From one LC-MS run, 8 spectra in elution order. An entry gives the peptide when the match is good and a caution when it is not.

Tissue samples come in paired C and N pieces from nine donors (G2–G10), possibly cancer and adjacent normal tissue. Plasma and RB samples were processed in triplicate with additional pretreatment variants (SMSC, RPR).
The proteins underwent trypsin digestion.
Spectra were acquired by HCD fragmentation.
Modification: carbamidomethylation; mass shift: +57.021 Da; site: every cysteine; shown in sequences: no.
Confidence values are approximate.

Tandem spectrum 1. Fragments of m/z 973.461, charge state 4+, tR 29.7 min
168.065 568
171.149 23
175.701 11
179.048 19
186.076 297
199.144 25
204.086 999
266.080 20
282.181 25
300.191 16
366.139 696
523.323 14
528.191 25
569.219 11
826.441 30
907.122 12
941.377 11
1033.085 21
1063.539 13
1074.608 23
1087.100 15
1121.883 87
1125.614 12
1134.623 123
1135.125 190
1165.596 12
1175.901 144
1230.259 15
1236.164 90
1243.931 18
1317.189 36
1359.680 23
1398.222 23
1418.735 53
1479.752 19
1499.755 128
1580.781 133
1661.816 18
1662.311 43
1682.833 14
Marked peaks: no ion series assigned
Putative IDs: no confident match

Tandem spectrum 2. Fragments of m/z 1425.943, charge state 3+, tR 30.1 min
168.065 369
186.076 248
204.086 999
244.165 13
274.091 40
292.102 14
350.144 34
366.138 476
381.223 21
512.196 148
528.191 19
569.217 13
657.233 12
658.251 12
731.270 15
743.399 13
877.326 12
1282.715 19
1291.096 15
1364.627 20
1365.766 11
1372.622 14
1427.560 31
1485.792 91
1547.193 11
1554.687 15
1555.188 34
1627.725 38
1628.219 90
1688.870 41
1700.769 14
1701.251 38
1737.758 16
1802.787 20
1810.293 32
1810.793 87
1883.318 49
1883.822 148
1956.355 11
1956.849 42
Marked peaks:
m/z 168.065: oxonium HexNAc-2H2O
m/z 186.076: oxonium HexNAc-H2O
m/z 204.086: oxonium HexNAc
m/z 244.165: y2
m/z 274.091: oxonium NeuAc-H2O
m/z 292.102: oxonium NeuAc
m/z 366.138: oxonium HexHexNAc
m/z 381.223: y3
m/z 512.196: oxonium HexHexNAcFuc
m/z 528.191: oxonium Hex2HexNAc
m/z 657.233: oxonium HexHexNAcNeuAc
m/z 743.399: Y1++
m/z 1282.715: Y0
m/z 1485.792: Y1
m/z 1688.870: Y2
Putative IDs:
  AEFN[Glycan:HexNAc7Hex7Fuc1NeuAc1]ITLIHPK 0.90

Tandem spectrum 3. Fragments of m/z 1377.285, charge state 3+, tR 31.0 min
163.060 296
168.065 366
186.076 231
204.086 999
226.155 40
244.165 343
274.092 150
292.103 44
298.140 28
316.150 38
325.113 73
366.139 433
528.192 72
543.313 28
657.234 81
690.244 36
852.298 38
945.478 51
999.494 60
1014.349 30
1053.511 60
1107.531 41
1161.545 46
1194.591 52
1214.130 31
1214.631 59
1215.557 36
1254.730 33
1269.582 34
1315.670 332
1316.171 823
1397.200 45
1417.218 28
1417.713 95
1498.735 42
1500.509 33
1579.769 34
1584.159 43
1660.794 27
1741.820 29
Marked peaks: no ion series assigned
Putative IDs: no confident match

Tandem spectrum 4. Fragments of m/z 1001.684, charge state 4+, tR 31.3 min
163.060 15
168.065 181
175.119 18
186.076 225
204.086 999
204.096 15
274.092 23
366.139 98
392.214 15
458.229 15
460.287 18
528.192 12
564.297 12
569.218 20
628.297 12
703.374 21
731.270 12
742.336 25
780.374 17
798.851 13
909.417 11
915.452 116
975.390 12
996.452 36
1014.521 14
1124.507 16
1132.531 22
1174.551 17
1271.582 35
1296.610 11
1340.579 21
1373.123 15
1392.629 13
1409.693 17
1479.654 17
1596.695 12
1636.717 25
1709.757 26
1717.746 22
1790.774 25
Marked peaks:
m/z 168.065: oxonium HexNAc-2H2O
m/z 175.119: y1
m/z 186.076: oxonium HexNAc-H2O
m/z 204.086: oxonium HexNAc
m/z 366.139: oxonium HexHexNAc
m/z 458.229: y8++
m/z 460.287: y4
m/z 528.192: oxonium Hex2HexNAc
m/z 703.374: y6
m/z 915.452: y8
m/z 1014.521: y9
m/z 1132.531: y20-H2O++
m/z 1174.551: y10
m/z 1271.582: Y1++
m/z 1373.123: Y2++
m/z 1392.629: y12
m/z 1479.654: y13
m/z 1636.717: b15
Putative IDs:
  GLTFQQNASSMCVPDQDTAIR plus an N-glycan near 1664 Da; its composition is open, taking the precursor as the M+1 isotope peak 0.90

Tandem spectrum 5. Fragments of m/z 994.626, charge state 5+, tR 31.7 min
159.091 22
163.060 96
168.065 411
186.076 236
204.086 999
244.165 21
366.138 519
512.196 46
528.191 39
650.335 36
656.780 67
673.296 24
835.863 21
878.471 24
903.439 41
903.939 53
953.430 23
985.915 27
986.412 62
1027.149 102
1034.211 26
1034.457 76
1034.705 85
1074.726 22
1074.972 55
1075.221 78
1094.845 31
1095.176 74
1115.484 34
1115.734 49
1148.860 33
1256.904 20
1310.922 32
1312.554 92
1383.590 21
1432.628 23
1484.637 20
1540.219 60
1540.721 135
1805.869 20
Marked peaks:
m/z 159.091: immonium W
m/z 168.065: oxonium HexNAc-2H2O
m/z 186.076: oxonium HexNAc-H2O
m/z 204.086: oxonium HexNAc
m/z 366.138: oxonium HexHexNAc
m/z 512.196: oxonium HexHexNAcFuc
m/z 528.191: oxonium Hex2HexNAc
m/z 650.335: y6
m/z 656.780: y12++
m/z 835.863: y15++
m/z 878.471: b9
m/z 1027.149: Y1+++
m/z 1094.845: Y2+++
m/z 1095.176: Y2+++ isotope
m/z 1148.860: Y3+++
m/z 1256.904: Y5+++
m/z 1312.554: y12
m/z 1383.590: y13
m/z 1484.637: y14
m/z 1540.219: Y1++
m/z 1540.721: Y1++ isotope
Putative IDs:
  AEIHGGSLIN[Glycan:HexNAc4Hex7Fuc1]LTWTAPGDDYDHGTAHK 0.90

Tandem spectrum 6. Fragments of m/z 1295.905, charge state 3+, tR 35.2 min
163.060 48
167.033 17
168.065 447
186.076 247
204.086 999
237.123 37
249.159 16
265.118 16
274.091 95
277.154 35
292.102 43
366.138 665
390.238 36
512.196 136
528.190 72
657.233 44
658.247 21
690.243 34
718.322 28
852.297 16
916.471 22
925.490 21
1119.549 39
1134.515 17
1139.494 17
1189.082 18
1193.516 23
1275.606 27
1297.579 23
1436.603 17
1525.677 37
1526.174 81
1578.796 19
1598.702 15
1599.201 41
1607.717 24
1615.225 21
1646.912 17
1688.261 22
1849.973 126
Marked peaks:
m/z 168.065: oxonium HexNAc-2H2O
m/z 186.076: oxonium HexNAc-H2O
m/z 204.086: oxonium HexNAc
m/z 237.123: y4-H2O++
m/z 249.159: a2
m/z 277.154: b2
m/z 366.138: oxonium HexHexNAc
m/z 390.238: b3
m/z 512.196: oxonium HexHexNAcFuc
m/z 528.190: oxonium Hex2HexNAc
m/z 916.471: y9
m/z 925.490: Y1++
m/z 1189.082: Y4++
m/z 1646.912: Y0
m/z 1849.973: Y1
Putative IDs:
  YIIILDPAISGNETK, glycosylated (about 2239 Da of glycan, composition uncertain) 0.90

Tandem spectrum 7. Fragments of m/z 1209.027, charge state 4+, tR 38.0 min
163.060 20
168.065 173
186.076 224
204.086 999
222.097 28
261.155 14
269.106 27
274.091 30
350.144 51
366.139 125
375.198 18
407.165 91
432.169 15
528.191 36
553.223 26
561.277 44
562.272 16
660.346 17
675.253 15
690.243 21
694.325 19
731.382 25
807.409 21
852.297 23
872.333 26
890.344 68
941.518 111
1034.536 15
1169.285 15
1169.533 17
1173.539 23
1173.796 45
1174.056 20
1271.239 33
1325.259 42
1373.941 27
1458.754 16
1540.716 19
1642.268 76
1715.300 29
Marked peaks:
m/z 168.065: oxonium HexNAc-2H2O
m/z 186.076: oxonium HexNAc-H2O
m/z 204.086: oxonium HexNAc
m/z 261.155: y3
m/z 269.106: b2
m/z 366.139: oxonium HexHexNAc
m/z 375.198: y4
m/z 432.169: b3
m/z 528.191: oxonium Hex2HexNAc
m/z 561.277: y5
m/z 660.346: y6
m/z 675.253: b5
m/z 731.382: y7
m/z 872.333: b7-H2O
m/z 890.344: b7
m/z 941.518: y9
m/z 1540.716: Y0++
m/z 1642.268: Y1++
m/z 1715.300: Y1+Fuc++
Putative IDs:
  MHYDQSQPPYYNVTAMNVPIAVWNGGK carrying about 1753 Da of N-glycan of unsettled composition 0.90

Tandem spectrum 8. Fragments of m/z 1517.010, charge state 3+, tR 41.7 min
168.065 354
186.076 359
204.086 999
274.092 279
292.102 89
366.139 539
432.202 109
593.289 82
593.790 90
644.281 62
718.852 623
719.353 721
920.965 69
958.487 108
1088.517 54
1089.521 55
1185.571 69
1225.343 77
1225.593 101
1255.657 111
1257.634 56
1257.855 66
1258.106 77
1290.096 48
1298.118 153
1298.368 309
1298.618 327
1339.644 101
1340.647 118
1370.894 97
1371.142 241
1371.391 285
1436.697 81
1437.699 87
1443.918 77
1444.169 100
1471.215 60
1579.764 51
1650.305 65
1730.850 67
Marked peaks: no ion series assigned
Putative IDs: no confident match